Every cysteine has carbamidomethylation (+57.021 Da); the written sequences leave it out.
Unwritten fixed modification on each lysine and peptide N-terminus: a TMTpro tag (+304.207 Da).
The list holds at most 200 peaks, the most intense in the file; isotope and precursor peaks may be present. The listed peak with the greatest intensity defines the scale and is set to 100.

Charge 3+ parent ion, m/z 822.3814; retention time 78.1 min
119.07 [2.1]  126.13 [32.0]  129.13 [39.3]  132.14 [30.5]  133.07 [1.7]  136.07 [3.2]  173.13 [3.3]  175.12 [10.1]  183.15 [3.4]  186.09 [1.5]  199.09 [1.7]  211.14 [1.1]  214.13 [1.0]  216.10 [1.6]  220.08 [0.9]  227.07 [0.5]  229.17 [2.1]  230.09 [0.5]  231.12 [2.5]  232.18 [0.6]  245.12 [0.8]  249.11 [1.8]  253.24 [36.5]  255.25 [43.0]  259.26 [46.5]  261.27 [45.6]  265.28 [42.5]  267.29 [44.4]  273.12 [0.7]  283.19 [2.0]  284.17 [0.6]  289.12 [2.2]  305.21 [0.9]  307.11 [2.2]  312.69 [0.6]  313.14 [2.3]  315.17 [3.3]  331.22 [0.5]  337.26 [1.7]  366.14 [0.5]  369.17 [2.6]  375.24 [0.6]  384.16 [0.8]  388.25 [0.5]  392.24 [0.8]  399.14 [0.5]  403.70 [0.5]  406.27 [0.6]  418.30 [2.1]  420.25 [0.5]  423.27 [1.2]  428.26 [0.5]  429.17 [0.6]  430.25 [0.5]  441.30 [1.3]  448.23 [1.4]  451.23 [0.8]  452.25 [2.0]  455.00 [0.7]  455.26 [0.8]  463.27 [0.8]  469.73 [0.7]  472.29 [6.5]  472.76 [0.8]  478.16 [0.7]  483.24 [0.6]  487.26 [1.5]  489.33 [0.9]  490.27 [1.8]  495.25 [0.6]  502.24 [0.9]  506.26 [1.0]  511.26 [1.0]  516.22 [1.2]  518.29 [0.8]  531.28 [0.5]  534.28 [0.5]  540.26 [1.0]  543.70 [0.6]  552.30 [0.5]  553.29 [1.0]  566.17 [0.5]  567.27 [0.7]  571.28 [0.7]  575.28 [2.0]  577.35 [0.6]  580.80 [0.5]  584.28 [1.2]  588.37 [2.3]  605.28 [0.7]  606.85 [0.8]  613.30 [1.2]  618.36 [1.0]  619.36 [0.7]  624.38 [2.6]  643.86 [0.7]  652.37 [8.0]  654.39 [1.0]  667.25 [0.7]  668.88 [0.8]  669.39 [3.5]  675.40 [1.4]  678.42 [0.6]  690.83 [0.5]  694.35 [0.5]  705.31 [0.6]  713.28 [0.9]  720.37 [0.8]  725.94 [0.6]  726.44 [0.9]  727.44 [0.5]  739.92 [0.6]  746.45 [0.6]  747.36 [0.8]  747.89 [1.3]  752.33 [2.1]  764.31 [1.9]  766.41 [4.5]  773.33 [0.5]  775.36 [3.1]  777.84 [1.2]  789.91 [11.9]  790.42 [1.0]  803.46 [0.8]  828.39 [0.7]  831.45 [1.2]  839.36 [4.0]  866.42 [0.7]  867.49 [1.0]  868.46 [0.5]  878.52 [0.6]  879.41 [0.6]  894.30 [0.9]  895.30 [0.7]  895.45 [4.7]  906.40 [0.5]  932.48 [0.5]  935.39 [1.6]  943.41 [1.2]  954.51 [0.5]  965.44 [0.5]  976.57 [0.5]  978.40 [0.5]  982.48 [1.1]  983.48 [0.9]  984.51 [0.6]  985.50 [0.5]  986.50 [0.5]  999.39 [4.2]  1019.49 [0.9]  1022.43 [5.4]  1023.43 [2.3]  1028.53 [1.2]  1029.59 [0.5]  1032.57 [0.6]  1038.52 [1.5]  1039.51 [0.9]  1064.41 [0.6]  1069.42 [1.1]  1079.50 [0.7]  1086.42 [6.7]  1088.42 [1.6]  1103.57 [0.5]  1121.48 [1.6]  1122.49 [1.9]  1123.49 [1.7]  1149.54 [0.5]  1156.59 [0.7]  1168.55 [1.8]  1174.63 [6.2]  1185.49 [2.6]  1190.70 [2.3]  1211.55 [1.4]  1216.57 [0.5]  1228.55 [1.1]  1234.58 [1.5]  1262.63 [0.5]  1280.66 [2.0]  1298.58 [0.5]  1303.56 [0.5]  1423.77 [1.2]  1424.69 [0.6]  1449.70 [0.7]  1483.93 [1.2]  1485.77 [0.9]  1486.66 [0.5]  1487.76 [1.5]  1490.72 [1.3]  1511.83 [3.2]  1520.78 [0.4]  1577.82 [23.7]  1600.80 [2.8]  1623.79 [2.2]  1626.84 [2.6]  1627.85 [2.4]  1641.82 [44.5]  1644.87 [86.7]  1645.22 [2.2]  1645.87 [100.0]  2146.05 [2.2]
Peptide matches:
* M(+15.99)TVNESGQLVSCSM(+15.99)DDTVR (0.90)
Modifications: oxidation on M1 and oxidation on M14; Formula: C91[13C]7H166N26[15N]2O39S3; Mass error: +0.8 ppm; Explained intensity: 20%; Backbone bonds with an ion: 16 of 18; Observed mass: 2464.122 Da; Residues the ladder does not order: G7-Q8, T17-V18
Peak identities:
reporter ion	126.13
reporter ion	129.13
reporter ion	132.14
y1	175.12
tag ion	305.21
y3	375.24
b1	452.25
y4	490.27
b2	553.29
b3-CH4SO	588.37
y5	605.28
a3	624.38
b3	652.37
y12-NH3²⁺	705.31
y6	752.33
b4	766.41
y7-CH4SO	775.36
y7	839.36
b5	895.45
y8-CH4SO	935.39
b6-NH3	965.44
b6	982.48
b6 13C	983.48
y8	999.39
y9-CH4SO	1022.43
y9-CH4SO 13C	1023.43
y9	1086.42
b8-CH4SO	1103.57
b8-H2O	1149.54
y10	1185.49
y11-CH4SO	1234.58
b9-H2O	1262.63
b9	1280.66
y11	1298.58
b11-NH3	1449.70

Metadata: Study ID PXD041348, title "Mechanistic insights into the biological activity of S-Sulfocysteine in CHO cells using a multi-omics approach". The biological material was derived from Cricetulus griseus. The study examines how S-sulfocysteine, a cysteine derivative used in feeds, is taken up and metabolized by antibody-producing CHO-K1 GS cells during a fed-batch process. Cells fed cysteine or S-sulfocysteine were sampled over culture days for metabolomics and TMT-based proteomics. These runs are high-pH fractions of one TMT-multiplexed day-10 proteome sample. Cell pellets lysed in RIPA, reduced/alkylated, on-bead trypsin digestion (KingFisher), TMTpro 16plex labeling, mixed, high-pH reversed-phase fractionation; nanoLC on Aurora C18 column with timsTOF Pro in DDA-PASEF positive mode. Experimental condition: run type: fraction series; strain: CHO-K1 GS; material: cells; extract: tryptic peptides, high pH reversed-phase fraction; fraction: fraction 2. The proteins were cleaved with trypsin. For these measurements the instrument was timsTOF Pro.